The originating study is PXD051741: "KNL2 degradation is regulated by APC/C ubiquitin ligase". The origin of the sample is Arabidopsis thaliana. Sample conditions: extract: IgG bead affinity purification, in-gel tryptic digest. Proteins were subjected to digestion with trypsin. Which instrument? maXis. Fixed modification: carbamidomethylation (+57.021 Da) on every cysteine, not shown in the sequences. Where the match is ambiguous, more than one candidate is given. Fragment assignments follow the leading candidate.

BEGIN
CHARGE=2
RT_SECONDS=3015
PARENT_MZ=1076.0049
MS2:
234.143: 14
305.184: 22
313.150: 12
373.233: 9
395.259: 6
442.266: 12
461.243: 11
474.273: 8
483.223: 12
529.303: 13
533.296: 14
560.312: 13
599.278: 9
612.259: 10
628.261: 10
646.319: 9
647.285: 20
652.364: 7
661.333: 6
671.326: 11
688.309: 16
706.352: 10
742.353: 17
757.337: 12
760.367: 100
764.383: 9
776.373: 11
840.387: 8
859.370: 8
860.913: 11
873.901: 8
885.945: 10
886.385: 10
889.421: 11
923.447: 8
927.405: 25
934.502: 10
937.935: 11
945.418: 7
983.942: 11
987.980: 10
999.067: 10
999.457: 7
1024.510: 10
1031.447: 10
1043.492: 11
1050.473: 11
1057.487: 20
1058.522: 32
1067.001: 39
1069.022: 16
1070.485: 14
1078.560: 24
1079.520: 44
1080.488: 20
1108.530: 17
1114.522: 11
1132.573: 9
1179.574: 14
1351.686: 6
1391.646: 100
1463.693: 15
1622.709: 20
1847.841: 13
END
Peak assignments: 234.143: y2, 305.184: y3, 442.266: b5, 529.303: b6, 533.296: y5, 671.326: b7-H2O, 742.353: b8-H2O, 760.367: b8, 776.373: y7, 923.447: y8, 927.405: y18²⁺, 983.942: y19²⁺, 1043.492: b11, 1067.001: prec-H2O²⁺, 1108.530: y10, 1114.522: b12, 1179.574: y11, 1391.646: y13, 1622.709: y15
Proposed peptides:
1. ALIGSSCAPDAANFENDLASK: confident
Modified residues: only the fixed ones; Chemical formula: C90H143N25O34S; Calculated monoisotopic mass: 2149.9950 Da; Matched intensity: 46%; Bonds covered: 13 of 20; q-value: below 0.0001; Residues whose order the peaks leave open: A1-L2, G4-S5, C7-A8, P9-D10, E15-N16, D17-L18, S20-K21